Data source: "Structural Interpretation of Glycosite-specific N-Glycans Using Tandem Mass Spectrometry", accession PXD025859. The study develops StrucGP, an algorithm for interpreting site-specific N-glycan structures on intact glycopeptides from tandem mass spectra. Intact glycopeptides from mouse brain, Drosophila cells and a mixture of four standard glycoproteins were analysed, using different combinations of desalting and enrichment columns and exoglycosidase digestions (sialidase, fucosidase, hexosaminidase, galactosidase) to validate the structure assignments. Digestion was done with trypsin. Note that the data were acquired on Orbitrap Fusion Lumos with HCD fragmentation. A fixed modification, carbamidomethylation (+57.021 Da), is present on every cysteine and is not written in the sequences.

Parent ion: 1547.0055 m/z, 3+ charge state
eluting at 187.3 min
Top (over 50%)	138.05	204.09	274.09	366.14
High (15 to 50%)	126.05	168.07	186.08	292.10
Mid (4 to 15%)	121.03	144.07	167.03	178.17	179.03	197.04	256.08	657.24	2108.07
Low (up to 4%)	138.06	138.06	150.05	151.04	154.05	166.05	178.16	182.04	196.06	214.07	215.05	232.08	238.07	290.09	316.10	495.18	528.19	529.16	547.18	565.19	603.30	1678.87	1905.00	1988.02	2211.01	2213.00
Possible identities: unidentified